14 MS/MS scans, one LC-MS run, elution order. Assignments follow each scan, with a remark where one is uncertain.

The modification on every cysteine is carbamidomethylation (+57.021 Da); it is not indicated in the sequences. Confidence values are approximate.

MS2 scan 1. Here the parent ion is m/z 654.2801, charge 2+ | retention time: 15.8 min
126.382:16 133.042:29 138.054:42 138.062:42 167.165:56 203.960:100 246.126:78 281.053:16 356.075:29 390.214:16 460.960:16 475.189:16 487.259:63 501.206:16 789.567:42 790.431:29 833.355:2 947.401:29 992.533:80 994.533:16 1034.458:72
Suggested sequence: CLSNCGEPSQR, 99%
Elemental formula: C49H82N18O20S2; Monoisotopic mass: 1306.5394 Da; Precursor mass error: +4.8 ppm; Matched intensity: 38%; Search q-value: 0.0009; Order not fixed by the main ion series: C1-L2, C5-E7, S9-R11
Fragment ions: y3 390.214, y4 487.259, y7 833.355, y8 947.401, y9 1034.458, b4 475.189, a1 133.042, a2 246.126

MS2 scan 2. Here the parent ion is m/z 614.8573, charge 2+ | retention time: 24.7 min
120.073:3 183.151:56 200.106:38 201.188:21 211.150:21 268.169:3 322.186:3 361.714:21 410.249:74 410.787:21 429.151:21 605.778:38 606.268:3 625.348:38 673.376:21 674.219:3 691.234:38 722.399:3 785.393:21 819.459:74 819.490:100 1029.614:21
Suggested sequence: AQPLPPPPVANK, 90%
Elemental formula: C57H93N15O15; Monoisotopic mass: 1227.6976 Da; Precursor mass error: +2.0 ppm; Matched intensity: 42%; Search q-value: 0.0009; Order not fixed by the main ion series: A1-Q2, P3-L4, P7-K12
Fragment ions: y6 625.348, y7 722.399, y7^2 361.714, y8 819.459, y10 1029.614, b2 200.106, b4 410.249, int(PVA) 268.169

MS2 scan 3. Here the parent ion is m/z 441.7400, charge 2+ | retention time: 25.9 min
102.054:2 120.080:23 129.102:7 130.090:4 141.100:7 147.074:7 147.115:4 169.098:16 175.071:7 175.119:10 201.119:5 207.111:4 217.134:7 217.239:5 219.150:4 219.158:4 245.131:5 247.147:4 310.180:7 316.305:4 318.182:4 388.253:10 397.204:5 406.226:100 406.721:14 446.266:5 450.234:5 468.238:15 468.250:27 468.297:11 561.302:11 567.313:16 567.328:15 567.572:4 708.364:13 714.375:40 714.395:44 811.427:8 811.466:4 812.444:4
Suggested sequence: APFVASYK, 99%
Elemental formula: C43H63N9O11; Monoisotopic mass: 881.4647 Da; Precursor mass error: +0.8 ppm; Matched intensity: 63%; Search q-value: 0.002; Order not fixed by the main ion series: none
Fragment ions: y1 147.115, y2 310.180, y3 397.204, y4 468.250, y5 567.313, y6 714.375, y7 811.427, y7^2 406.226, b2 169.098, y1-H2O 129.102, y1-NH3 130.090, y4-H2O 450.234, a2 141.100, int(PF-CO) 217.134, int(FV-CO) 219.150, int(PF) 245.131, int(FV) 247.147, int(FVA) 318.182, F immonium 120.080, y7^2+i 406.721, y7+i 812.444

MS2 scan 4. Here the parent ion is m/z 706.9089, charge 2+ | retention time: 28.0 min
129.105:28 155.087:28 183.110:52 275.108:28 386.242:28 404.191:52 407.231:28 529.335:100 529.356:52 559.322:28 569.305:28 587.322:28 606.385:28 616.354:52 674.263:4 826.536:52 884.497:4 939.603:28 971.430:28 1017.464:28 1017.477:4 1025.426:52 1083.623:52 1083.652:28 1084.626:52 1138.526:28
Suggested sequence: NSKGSLPLSPTAIK, 90%
Elemental formula: C62H109N17O20; Monoisotopic mass: 1411.8035 Da; Precursor mass error: -0.2 ppm; Matched intensity: 47%; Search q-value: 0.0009; Order not fixed by the main ion series: N1-S2, G4-S5, P7-L8, P10-K14
Fragment ions: y5 529.335, y6 616.354, y8 826.536, y9 939.603, y11 1083.652, y12^2 606.385, b6 587.322, b9 884.497, y1-H2O 129.105, b6-H2O 569.305, a6 559.322, int(KGSL) 386.242

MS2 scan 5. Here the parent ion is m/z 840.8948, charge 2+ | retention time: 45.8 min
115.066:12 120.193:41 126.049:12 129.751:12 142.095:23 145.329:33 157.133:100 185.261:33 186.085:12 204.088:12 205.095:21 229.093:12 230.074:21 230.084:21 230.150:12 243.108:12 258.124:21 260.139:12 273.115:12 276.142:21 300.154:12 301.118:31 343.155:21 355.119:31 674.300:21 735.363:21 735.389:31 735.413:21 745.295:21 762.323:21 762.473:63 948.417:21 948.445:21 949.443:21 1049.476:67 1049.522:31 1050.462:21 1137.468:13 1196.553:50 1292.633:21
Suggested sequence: ALDNAFTWAQNNGMK, 90%
Elemental formula: C73H109N21O23S; Monoisotopic mass: 1679.7726 Da; Precursor mass error: +1.5 ppm; Matched intensity: 37%; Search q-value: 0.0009; Order not fixed by the main ion series: A1-D3, N4-A5, W8-K15
Fragment ions: y8 948.445, y9 1049.476, y10 1196.553, b3 300.154, y2-H2O 260.139, y6-NH3 674.300, a2 157.133, int(DNA) 301.118, int(LDN) 343.155, y8+i 949.443, y9+i 1050.462

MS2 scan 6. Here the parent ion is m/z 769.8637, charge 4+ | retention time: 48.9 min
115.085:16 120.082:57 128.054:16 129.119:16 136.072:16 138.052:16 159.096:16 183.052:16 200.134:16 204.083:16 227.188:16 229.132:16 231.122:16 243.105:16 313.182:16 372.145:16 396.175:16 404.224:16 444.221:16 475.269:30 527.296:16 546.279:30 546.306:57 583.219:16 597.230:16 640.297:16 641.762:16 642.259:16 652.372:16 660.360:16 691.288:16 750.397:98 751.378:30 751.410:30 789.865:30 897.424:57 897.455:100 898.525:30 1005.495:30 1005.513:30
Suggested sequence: DDDGHGSHTSTTAVGSAVEGANLFGFAAGTAR, 60%
Fragment ions: y4 404.224, y5 475.269, y6 546.306, y8 750.397, y9 897.455, b13^2 641.762, b14^2 691.288, y2-NH3 229.132, b12-H2O^2 597.230, F immonium 120.082, b13^2+i 642.259, y8+i 751.410

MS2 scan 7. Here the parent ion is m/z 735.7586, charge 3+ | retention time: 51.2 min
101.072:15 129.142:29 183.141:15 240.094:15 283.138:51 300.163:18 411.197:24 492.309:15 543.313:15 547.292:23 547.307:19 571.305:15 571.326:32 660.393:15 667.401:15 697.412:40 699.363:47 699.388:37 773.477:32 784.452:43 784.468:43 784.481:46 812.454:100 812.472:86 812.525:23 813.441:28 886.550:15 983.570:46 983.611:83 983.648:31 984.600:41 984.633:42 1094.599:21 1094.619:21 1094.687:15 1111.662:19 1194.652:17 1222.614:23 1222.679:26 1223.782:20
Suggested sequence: DRVSIQLPGQQPLLITEVAK, 90%
Elemental formula: C98H169N27O30; Monoisotopic mass: 2204.2529 Da; Precursor mass error: +0.5 ppm; Matched intensity: 54%; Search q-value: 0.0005; Order not fixed by the main ion series: D1-I5, P8-Q10, T16-K20
Fragment ions: y5 547.307, y6 660.393, y7 773.477, y8 886.550, y9 983.611, y9^2 492.309, y10 1111.662, y13^2 697.412, b5 571.326, b6 699.388, b7 812.454, b10 1094.599, b11 1222.679, y10-NH3 1094.619, a7 784.468, a11 1194.652, int(PGQ) 283.138, int(PGQQ) 411.197, int(PLLITE) 667.401, Q immonium 101.072, y9+i 984.600

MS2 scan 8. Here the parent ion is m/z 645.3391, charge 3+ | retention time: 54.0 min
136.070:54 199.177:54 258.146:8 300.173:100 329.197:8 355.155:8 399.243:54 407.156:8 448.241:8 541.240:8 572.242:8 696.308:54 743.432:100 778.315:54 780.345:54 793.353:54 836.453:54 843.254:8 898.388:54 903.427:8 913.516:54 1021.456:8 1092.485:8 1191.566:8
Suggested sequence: IWVFSGDTDAVVPVTATR, 90%
Elemental formula: C88H136N22O27; Monoisotopic mass: 1932.9945 Da; Precursor mass error: +0.5 ppm; Matched intensity: 44%; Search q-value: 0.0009; Order not fixed by the main ion series: I1-W2, F4-D9, V12-V14, T15-R18
Fragment ions: y4 448.241, y7 743.432, y9 913.516, b2 300.173, b3 399.243, b9 1021.456, b10 1092.485, b11 1191.566, y2-H2O 258.146, y3-H2O 329.197, int(FSGD) 407.156

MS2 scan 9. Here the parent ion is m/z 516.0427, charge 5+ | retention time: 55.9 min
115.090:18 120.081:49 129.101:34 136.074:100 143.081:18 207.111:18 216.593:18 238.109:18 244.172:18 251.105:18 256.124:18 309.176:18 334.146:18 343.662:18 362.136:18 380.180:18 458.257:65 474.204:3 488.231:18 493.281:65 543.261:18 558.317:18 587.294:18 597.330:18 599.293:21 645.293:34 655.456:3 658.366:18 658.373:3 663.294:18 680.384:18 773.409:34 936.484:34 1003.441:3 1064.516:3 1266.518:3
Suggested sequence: AAPASILDTCYDFSQYDTVDVPK, 90%
Elemental formula: C114H170N26O40S; Monoisotopic mass: 2575.1788 Da; Precursor mass error: -0.7 ppm; Matched intensity: 59%; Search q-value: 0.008; Order not fixed by the main ion series: P3-S14, T18-V19, D20-V21, P22-K23
Fragment ions: y2 244.172, y4 458.257, y6 658.373, y7 773.409, y8 936.484, y9 1064.516, b2 143.081, y1-H2O 129.101, b5-H2O 380.180, b6-H2O 493.281, a2 115.090, int(PAS) 256.124, int(PASILD) 597.330, F immonium 120.081, Y immonium 136.074

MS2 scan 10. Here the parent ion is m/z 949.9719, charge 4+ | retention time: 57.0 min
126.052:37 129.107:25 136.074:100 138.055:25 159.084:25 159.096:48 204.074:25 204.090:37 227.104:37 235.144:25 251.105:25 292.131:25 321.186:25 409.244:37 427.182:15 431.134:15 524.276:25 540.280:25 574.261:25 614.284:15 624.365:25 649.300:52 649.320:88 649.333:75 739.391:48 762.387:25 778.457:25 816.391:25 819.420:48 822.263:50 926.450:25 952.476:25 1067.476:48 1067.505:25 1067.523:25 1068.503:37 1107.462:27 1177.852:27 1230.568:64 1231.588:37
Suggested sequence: KNPEAEFAYGAGNIDPVKAIDPGLVYDADEIDYVK, 60%
Fragment ions: y3 409.244, y4 524.276, y8 952.476, y9 1067.476, y10 1230.568, b5 540.280, b7 816.391, int(AYG) 292.131, int(PEAE) 427.182, int(PEAEF) 574.261, int(PVKAID) 624.365, Y immonium 136.074, y10+i 1231.588

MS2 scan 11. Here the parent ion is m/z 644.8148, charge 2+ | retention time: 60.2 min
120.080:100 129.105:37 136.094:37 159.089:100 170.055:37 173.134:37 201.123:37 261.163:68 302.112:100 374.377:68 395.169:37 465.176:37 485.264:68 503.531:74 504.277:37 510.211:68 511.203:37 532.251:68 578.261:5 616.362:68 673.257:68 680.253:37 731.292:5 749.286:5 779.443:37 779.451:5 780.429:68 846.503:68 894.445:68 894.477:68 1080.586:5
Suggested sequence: [Gln->pyro-Glu]-QPWDYIEIGGK, 90%
Elemental formula: C61H85N13O18; Monoisotopic mass: 1287.6136 Da; Precursor mass error: +1.2 ppm; Matched intensity: 53%; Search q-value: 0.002; Order not fixed by the main ion series: Q1-W3, I6-I8, G9-K11
Fragment ions: y3 261.163, y6 616.362, y7 779.443, y8 894.445, b3 395.169, b4 510.211, b5 673.257, y1-H2O 129.105, y5-H2O 485.264, y9-NH3^2 532.251, int(WD) 302.112, int(WDY) 465.176, int(WDYI) 578.261, W immonium 159.089

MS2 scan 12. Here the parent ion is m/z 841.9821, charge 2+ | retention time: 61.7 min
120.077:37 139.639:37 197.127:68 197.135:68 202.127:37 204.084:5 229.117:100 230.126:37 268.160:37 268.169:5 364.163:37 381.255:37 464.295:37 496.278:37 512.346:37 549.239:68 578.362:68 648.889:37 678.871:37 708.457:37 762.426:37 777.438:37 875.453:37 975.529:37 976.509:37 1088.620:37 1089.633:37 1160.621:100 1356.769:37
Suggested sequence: VEVPVALTLLVNACGK, 90%
Elemental formula: C75H131N19O22S; Monoisotopic mass: 1681.9437 Da; Precursor mass error: +3.5 ppm; Matched intensity: 28%; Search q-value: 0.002; Order not fixed by the main ion series: V1-E2, V3-A6, T8-V11, N12-A13, C14-K16
Fragment ions: y3 364.163, y5 549.239, y9 975.529, y10 1088.620, b2 229.117, int(PVA) 268.169, int(PVAL) 381.255, y10+i 1089.633

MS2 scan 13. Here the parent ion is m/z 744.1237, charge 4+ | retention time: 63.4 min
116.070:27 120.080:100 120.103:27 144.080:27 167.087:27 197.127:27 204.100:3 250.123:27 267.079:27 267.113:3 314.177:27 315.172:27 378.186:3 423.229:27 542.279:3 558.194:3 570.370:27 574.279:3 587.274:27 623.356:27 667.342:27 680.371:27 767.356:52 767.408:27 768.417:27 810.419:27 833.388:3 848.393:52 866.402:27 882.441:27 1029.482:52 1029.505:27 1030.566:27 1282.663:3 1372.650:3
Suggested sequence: VVDVPPGSFTFNPSTGAGTIFDSGTVFTR, 90%
Elemental formula: C135H201N33O43; Monoisotopic mass: 2972.4556 Da; Precursor mass error: +3.4 ppm; Matched intensity: 42%; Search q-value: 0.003; Order not fixed by the main ion series: V1-D3, V4-I20, T25-V26, F27-R29
Fragment ions: y3 423.229, y5 623.356, y6 680.371, y7 767.408, y8 882.441, y9 1029.505, b3 314.177, y12-H2O 1282.663, y17-H2O^2 848.393, F immonium 120.080, y7+i 768.417

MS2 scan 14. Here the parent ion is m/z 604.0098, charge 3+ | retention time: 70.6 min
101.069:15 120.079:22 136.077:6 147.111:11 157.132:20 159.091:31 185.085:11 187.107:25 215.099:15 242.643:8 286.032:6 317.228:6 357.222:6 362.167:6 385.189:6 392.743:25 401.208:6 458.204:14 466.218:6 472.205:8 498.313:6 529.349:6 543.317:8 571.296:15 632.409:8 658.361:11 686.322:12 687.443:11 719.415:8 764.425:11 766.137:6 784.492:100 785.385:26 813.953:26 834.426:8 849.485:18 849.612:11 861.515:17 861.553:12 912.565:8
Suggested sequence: DVWGLDVLQPGSIIGLK, 99%
Elemental formula: C84H136N20O24; Monoisotopic mass: 1809.0036 Da; Precursor mass error: +2.2 ppm; Matched intensity: 54%; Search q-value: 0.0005; Order not fixed by the main ion series: D1-V2, W3-G4, G11-I14, G15-L16
Fragment ions: y1 147.111, y3 317.228, y7 687.443, y8 784.492, y8^2 392.743, y9 912.565, b2 215.099, b4 458.204, b5 571.296, b6 686.322, b7 785.385, a2 187.107, Q immonium 101.069, W immonium 159.091

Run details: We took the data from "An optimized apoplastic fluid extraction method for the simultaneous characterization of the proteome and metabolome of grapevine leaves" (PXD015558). Sample origin: Vitis vinifera. The sample: material: leaf apoplastic fluid; extract: apoplastic proteins, methanol/ammonium acetate precipitated, in-gel trypsin digest. Enzyme: trypsin. MS/MS acquired on TripleTOF 6600.